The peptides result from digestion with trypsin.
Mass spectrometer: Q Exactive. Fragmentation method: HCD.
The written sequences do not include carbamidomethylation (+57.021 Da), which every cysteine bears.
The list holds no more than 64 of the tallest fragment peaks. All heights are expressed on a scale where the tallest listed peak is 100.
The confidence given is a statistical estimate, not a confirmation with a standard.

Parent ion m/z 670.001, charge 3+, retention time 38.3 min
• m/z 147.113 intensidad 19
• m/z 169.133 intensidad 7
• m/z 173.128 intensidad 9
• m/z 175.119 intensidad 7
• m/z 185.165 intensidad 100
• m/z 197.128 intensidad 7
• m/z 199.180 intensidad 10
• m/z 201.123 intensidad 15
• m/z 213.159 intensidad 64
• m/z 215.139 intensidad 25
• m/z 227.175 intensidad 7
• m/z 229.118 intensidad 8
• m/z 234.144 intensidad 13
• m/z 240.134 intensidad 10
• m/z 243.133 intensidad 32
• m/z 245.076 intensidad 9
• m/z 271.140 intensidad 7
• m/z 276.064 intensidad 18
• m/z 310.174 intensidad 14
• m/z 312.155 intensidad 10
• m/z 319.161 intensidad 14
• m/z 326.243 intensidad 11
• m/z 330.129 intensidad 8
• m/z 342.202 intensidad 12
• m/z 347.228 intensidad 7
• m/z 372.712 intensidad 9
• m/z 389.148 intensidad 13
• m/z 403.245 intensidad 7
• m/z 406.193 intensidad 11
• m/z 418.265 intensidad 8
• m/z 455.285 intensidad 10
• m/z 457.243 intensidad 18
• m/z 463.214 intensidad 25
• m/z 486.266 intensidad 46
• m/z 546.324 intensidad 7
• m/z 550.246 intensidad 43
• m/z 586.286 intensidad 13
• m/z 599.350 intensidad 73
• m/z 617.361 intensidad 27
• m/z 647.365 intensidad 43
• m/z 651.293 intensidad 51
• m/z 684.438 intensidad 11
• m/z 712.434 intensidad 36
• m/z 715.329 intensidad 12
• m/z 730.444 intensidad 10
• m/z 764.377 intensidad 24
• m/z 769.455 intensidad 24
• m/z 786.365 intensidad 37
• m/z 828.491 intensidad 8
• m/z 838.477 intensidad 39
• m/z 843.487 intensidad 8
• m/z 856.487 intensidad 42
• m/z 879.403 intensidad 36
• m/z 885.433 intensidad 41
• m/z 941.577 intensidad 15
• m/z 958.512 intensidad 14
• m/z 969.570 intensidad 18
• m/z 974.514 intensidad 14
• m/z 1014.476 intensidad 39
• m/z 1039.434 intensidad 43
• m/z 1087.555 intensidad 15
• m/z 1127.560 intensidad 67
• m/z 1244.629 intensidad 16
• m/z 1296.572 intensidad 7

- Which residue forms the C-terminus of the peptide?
  The residue is lysine (K).

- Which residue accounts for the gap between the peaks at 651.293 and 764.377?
  Gap: 113.084 | Match: leucine or isoleucine (L/I) | Residue mass: 113.084

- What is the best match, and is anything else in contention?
  RLTDLIGSLCDLTSGSGDK (prob. 0.90)

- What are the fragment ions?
  147.11 → y1
319.16 → y3
406.19 → y4
463.21 → y5
550.25 → y6
651.29 → y7
764.38 → y8
879.40 → y9
1039.43 → y10
1296.57 → y13
486.27 → b4
599.35 → b5
712.43 → b6
769.46 → b7
856.49 → b8
969.57 → b9
1244.63 → b11
838.48 → b8-H2O
684.44 → a6
828.49 → a8
941.58 → a9
342.20 → internal-DLI
389.15 → internal-LCD
Apparently also in the isolation window: VILEVAEEFYK, charge 2, m/z 670.36; its peaks: b2 213.16, y2 310.17, b3 326.24, b4 455.29, y3 457.24, y4 586.29, y5 715.33, y6 786.37, y7 885.43, y8 1014.48, y9 1127.56